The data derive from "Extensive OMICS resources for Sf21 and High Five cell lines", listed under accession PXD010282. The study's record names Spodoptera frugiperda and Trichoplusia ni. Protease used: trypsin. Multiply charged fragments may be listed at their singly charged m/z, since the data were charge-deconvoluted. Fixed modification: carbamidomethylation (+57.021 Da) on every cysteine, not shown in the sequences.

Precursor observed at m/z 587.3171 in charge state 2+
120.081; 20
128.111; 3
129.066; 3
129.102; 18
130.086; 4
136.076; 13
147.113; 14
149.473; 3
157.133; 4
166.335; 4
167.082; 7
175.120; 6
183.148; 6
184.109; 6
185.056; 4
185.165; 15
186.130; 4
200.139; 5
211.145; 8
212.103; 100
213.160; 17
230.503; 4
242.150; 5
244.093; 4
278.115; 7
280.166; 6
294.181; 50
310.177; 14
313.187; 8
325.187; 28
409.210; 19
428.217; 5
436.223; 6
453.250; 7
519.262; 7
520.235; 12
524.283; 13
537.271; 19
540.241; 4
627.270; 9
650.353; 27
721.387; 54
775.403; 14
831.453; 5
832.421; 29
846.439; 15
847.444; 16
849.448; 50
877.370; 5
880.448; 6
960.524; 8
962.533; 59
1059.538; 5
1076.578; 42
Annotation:
- 147.11: y1 +K
- 294.18: y2 +F
- 409.21: y3 +D
- 537.27: y4 +Q
- 650.35: y5 +I
- 721.39: y6 +A
- 849.45: y7 +Q
- 962.53: y8 +I
- 1076.58: y9 +N
- 212.10: b2 +PN
- 325.19: b3 +I
- 453.25: b4 +Q
- 524.28: b5 +A
- 880.45: b8 +IQD
- 129.10: y1-H2O
- 130.09: y1-NH3
- 519.26: y4-H2O
- 520.24: y4-NH3
- 832.42: y7-NH3
- 1059.54: y9-NH3
- 436.22: b4-NH3
- 184.11: a2
- 242.15: internal-IQ
- 244.09: internal-QD
- 313.19: internal-IQA
- 428.22: internal-AIQD
- 120.08: immonium F
Shortlist:
  PNIQAIQDFK (confidence 0.99)
Modified residues: none | Mass error: +0.6 ppm | Explained intensity: 75% | Backbone bonds with an ion: 9 of 9 | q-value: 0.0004 | Measured neutral mass: 1172.620 Da